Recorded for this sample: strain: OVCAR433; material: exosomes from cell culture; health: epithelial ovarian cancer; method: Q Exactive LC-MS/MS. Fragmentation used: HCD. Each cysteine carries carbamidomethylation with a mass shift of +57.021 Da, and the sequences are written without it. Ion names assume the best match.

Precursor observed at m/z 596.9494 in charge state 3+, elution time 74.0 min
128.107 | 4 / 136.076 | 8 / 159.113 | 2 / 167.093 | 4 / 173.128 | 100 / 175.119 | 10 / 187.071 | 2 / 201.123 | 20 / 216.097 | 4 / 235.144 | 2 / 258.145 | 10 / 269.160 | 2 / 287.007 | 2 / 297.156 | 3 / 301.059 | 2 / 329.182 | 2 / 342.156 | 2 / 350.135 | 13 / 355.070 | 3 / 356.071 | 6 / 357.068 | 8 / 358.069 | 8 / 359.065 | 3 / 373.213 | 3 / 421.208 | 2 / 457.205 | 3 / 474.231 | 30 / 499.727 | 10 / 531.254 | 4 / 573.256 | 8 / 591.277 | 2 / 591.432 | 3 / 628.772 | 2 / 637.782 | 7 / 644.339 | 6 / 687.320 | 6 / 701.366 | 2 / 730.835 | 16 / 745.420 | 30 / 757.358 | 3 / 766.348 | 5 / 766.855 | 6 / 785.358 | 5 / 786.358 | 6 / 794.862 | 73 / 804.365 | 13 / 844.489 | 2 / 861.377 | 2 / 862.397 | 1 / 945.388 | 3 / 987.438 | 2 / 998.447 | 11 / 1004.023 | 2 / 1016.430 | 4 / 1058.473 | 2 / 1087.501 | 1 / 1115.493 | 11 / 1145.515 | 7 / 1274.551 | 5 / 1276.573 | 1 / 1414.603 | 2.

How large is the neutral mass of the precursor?
With 1.00728 as the proton mass, (m/z − 1.00728) × 3 = 1787.826 Da.

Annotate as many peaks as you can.
173.128 -> a2, 794.862 -> y15(2+), 201.123 -> b2, 730.835 -> y13(2+), 998.447 -> y9, 258.145 -> b3, 499.727 -> y9(2+), 573.256 -> y10(2+), 637.782 -> y11(2+), 1145.515 -> y10, 786.358 -> y15-NH3(2+), 766.855 -> y14(2+) 13C, 687.320 -> y12(2+), 1274.551 -> y11, 766.348 -> y14(2+), 531.254 -> y5, 216.097 -> internal GAS, 861.377 -> y8, 329.182 -> b4, 701.366 -> y7, 591.277 -> precursor-NH3(3+), 628.772 -> y11-H2O(2+)

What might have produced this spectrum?
SIGASVEFHCAVPSDRG (0.99)

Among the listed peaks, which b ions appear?
b2, b3 and b4.

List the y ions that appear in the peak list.
y5, y7, y8, y9, y10, y11, y12, y13, y14 and y15.

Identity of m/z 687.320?
The peak at m/z 687.320 comes from y12(2+), that is, the last 12 residues (VEFHCAVPSDRG), charge 2+.